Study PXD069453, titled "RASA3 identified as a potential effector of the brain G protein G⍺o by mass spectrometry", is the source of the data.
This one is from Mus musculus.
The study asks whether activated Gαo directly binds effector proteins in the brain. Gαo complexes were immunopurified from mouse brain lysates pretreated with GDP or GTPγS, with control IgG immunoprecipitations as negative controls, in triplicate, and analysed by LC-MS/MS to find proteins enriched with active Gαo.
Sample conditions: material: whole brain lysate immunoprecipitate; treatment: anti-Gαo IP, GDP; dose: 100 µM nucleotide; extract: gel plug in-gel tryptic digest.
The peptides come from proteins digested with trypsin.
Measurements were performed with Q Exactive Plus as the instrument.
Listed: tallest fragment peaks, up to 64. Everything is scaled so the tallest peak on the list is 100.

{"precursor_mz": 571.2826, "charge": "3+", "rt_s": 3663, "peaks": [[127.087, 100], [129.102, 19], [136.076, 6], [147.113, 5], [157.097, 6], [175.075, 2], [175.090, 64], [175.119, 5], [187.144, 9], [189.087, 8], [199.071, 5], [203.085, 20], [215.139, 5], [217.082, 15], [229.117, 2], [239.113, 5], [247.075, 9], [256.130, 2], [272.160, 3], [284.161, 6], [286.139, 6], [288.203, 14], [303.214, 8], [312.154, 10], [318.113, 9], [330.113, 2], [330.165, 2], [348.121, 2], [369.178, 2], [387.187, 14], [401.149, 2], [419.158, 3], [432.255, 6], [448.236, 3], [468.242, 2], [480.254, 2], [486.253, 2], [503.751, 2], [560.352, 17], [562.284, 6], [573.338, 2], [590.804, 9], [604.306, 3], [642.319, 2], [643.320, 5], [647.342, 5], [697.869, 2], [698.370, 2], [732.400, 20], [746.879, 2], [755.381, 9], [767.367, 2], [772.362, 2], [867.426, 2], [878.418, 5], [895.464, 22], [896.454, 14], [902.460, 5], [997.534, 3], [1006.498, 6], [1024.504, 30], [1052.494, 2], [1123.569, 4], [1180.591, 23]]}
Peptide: AMDTLGVEYGDKERK (almost certain)
Precursor mass error: +0.8 ppm
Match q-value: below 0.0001
Source protein: Guanine nucleotide-binding protein G(o) subunit alpha (Gnao1, P18872)
Protein positions: 87-101
Species: Mus musculus
Neutral mass: 1710.826 Da
Peak labels:
mz,ion
147.113,y1
303.214,y2
432.255,y3
560.352,y4
732.400,y6
895.464,y7
448.236,y7++
1024.504,y8
1123.569,y9
562.284,y9++
1180.591,y10
590.804,y10++
647.342,y11++
697.869,y12++
755.381,y13++
203.085,b2
318.113,b3
419.158,b4
129.102,y1-H2O
1006.498,y8-H2O
503.751,y8-H2O++
401.149,b4-H2O
175.090,a2
157.097,internal GV
187.144,internal TL-CO
189.087,internal DT-CO
199.071,internal DT-H2O
215.139,internal TL
217.082,internal DT
229.117,internal VE
247.075,internal MD
272.160,internal TLG
286.139,internal GVE
312.154,internal DTL-H2O
330.113,internal MDT-H2O
330.165,internal DTL
348.121,internal MDT
387.187,internal DTLG
136.076,imm. Y
698.370,y12++ isotope